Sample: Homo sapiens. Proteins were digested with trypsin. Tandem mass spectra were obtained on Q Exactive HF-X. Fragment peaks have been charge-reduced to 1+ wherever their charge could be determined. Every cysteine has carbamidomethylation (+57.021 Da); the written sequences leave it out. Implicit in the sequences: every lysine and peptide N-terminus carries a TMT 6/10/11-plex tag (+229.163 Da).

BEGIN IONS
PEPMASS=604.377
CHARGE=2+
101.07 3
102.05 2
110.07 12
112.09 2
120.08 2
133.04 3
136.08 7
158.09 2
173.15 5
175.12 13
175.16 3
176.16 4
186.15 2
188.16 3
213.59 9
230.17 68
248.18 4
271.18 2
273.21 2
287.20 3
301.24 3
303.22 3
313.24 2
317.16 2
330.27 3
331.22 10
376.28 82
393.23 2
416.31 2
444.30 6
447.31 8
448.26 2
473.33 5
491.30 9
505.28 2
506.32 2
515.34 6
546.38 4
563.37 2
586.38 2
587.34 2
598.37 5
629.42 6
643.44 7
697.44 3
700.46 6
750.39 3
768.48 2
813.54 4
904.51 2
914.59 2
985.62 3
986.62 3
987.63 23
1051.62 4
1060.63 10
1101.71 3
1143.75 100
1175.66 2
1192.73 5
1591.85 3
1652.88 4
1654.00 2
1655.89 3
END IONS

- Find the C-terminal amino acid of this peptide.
  K, that is, lysine.

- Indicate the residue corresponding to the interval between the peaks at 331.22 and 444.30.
  The distance between the peaks is 113.08, which fits the residue mass of leucine or isoleucine (L/I), 113.08.

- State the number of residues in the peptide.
  It contains 7 residues.

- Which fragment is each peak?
  376.28 (y1 +K), 447.31 (y2 +A), 546.38 (y3 +V), 331.22 (b1 +T), 444.30 (b2 +L), 515.34 (b3 +A), 629.42 (y4-CH4SO), 700.46 (y5-CH4SO), 813.54 (y6-CH4SO), 598.37 (b4-CH4SO), 697.44 (b5-CH4SO), 768.48 (b6-CH4SO), 303.22 (a1), 416.31 (a2), 230.17 (intact tag)

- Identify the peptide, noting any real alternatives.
  TLAM(+15.99)VAK
Estimated confidence: 98%

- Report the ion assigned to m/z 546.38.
  That peak, m/z 546.38, is y3: the last 3 residues (VAK), charge 1+.

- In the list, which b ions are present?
  b1, b2 and b3.

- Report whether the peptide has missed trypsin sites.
  None were missed.